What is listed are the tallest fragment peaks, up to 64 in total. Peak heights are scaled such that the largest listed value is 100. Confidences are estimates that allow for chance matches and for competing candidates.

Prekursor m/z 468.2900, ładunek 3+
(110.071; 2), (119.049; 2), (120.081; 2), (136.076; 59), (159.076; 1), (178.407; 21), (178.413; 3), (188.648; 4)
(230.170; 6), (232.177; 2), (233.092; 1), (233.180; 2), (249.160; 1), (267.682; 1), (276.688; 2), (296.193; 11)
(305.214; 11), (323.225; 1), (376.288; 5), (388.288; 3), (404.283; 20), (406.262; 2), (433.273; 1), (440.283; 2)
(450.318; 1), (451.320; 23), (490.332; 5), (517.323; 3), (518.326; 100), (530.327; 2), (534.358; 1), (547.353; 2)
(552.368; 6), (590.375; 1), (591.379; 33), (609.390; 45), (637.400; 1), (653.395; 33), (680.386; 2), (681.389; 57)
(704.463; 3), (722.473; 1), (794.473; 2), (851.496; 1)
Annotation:
ion	m/z
b2	518.326
imm. Y	136.076
b3	681.389
y3	609.390
a3	653.395
y3-H2O	591.379
y1	451.320
b1	404.283
cleaved tag	305.214
y3-H2O++	296.193
y2	552.368
a2	490.332
a1	376.288
y4-H2O	704.463
b4	794.473
y2++	276.688
y4	722.473
y2-H2O	534.358
b5	851.496
internal-GT	159.076
y2-H2O++	267.682
Best match: [TMTpro]-VNYIGTK[TMTpro]
Estimated confidence: highly likely
Mods: a TMTpro tag on the N-terminus and a TMTpro tag on K7; Molecular formula: C52[13C]14H109N11[15N]4O17; Calculated monoisotopic mass: 1401.8477 Da; Mass error: +0.3 ppm; Bond coverage: 6 of 6; Species: Homo sapiens; Precursor neutral mass: 1401.848 Da; Order not fixed by the main ion series: none

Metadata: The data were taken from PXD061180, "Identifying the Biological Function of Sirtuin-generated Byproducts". Species of origin: Homo sapiens. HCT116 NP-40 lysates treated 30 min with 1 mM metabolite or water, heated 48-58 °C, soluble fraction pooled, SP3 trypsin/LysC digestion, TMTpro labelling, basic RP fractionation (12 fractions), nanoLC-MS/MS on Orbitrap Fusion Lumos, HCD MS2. The sample: strain: HCT116; material: cell lysate; extract: soluble fraction after 48-58 °C heat gradient; multiplexed treatments: water control, O-acetyl-ADP-ribose, ADP-ribose, nicotinamide, NAD, AMP (1 mM each). Enzyme: trypsin. Peptides were fragmented with HCD and the spectra were recorded on Orbitrap Fusion Lumos.